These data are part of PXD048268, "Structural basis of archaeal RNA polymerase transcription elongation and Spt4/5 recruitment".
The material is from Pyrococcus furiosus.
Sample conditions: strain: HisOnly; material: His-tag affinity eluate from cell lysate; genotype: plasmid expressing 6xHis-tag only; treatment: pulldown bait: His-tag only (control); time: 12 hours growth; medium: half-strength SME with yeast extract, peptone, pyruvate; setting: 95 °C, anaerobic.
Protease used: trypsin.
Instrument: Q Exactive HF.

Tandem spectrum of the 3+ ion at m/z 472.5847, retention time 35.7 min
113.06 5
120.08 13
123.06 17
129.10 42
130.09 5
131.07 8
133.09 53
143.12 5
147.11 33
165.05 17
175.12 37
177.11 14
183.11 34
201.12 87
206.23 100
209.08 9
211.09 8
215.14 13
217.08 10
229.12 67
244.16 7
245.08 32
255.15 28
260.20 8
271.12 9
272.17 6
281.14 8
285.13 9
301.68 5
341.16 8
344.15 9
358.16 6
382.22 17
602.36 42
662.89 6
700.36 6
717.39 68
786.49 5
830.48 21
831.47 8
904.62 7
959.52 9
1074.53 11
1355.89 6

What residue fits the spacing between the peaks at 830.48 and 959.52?
The distance between the peaks is 129.04, which fits the residue mass of glutamate (E), 129.04.

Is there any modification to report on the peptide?
No modification to report.

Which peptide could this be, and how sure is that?
LDLDEIDGELKR
Reliability: confident

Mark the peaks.
- a2, 201.12
- y6, 717.39
- b2, 229.12
- y5, 602.36
- y1, 175.12
- y7, 830.48
- internal DLD, 344.15
- y8, 959.52
- internal LDE, 358.16
- y5++, 301.68